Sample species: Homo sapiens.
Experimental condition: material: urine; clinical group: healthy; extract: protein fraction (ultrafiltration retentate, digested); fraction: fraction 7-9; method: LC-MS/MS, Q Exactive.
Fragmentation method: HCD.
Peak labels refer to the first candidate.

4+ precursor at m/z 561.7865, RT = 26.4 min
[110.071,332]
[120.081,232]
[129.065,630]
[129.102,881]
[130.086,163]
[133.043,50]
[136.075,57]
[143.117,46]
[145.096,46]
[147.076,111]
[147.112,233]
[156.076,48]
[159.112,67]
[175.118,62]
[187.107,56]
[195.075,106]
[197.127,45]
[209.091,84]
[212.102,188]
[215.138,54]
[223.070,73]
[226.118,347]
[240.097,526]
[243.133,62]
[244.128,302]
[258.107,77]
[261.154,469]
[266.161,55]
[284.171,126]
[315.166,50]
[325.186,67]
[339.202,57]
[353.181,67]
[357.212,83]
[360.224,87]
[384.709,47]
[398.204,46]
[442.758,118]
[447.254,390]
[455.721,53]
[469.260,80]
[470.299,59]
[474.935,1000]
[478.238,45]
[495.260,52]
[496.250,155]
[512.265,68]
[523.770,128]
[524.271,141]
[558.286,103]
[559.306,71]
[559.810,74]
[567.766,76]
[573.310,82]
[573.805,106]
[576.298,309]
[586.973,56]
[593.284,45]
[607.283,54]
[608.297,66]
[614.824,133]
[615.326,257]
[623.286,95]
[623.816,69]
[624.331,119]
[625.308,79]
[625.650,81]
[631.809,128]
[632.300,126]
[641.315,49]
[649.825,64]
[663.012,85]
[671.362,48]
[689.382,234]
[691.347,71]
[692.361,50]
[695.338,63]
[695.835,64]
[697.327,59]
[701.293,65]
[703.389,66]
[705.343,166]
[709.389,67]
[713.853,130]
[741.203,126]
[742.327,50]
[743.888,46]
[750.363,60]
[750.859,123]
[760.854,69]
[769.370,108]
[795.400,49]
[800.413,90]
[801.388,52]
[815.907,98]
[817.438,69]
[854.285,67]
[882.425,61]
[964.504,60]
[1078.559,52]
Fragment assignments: [(147.112, "y_1 +K"), (261.154, "y_2 +N"), (360.224, "y_3 +V"), (447.254, "y_4 +S"), (576.298, "y_5 +E"), (689.382, "y_6 +L"), (817.438, "y_7 +Q"), (964.504, "y_8 +F"), (695.338, "y_12^2"), (815.907, "y_14^2 +IQ"), (586.973, "y_15^3 +K"), (663.012, "y_17^3 +LD"), (258.107, "b_2 +EQ"), (129.102, "y_1-H2O"), (130.086, "y_1-NH3"), (244.128, "y_2-NH3"), (558.286, "y_5-H2O"), (800.413, "y_7-NH3"), (750.363, "y_13-H2O^2"), (750.859, "y_13-NH3^2"), (240.097, "b_2-H2O"), (353.181, "b_3-H2O"), (709.389, "b_6-H2O"), (631.809, "b_11-H2O^2"), (632.300, "b_11-NH3^2"), (705.343, "b_12-H2O^2"), (769.370, "b_13-H2O^2"), (357.212, "int(LDK)"), (470.299, "int(LDKI)"), (110.071, "H immonium"), (120.081, "F immonium"), (695.835, "y_12^2 13C")]
Ranking:
1. EQLDKIQSSHNFQLESVNK - 99%
Modified residues: none
Formula: C96H154N28O34
Calculated mass: 2243.1182 Da
Precursor error: -0.6 ppm
Share of listed intensity explained: 46%
Cleavages seen: 12 of 18
From protein: Golgi membrane protein 1 (GOLM1, Q8NBJ4)
Organism: Homo sapiens
Residues whose order the peaks leave open: E1-Q2, L3-D4, I6-Q7, S8-N11